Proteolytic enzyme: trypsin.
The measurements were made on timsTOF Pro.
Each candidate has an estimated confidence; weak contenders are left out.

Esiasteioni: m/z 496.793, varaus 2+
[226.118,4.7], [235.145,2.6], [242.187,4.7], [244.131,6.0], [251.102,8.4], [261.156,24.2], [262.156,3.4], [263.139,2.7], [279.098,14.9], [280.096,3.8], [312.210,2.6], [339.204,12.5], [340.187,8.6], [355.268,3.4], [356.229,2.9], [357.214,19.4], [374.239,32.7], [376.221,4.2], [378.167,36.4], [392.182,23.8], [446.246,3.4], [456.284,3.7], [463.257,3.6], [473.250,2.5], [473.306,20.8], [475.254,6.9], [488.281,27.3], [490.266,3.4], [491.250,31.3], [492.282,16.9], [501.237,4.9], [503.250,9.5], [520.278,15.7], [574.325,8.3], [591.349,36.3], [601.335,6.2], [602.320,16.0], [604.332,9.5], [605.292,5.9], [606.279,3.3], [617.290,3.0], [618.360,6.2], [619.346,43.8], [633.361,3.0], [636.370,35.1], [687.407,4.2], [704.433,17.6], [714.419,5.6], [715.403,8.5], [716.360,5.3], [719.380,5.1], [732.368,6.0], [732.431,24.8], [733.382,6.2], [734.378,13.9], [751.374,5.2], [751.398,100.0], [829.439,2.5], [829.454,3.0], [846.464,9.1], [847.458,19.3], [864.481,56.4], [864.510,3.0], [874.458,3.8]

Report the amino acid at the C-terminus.
Lysine, symbol K.

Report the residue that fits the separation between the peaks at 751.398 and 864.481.
Spacing 113.083 -> leucine or isoleucine (L/I), residue mass 113.084.

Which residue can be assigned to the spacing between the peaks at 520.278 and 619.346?
Gap: 99.068 | Match: valine (V) | Residue mass: 99.068

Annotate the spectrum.
m/z 751.398: y6
m/z 864.481: y7
m/z 619.346: b5
m/z 378.167: int DYV
m/z 591.349: a5
m/z 636.370: y5
m/z 374.239: y3
m/z 491.250: int IDYV
m/z 488.281: p-NH3++
m/z 732.431: b6
m/z 261.156: y2
m/z 392.182: int IDY
m/z 473.306: y4
m/z 357.214: b3
m/z 847.458: y7-NH3
m/z 704.433: a6
m/z 492.282: a4
m/z 602.320: b5-NH3
m/z 520.278: b4
m/z 279.098: int DY
m/z 734.378: y6-NH3
m/z 339.204: b3-H2O
m/z 503.250: b4-NH3
m/z 846.464: b7
m/z 340.187: b3-NH3
m/z 715.403: b6-NH3
m/z 251.102: int DY-CO
m/z 733.382: y6-H2O
m/z 601.335: b5-H2O
m/z 244.131: y2-NH3
m/z 714.419: b6-H2O
m/z 242.187: b2
m/z 376.221: int YVL
m/z 456.284: y4-NH3
m/z 490.266: int YVLN
m/z 356.229: y3-H2O
m/z 263.139: int YV
m/z 235.145: int YV-CO
m/z 829.439: b7-NH3

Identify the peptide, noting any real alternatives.
KIDYVLNK - 99%

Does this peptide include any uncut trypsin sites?
Uncut after K1; total 1.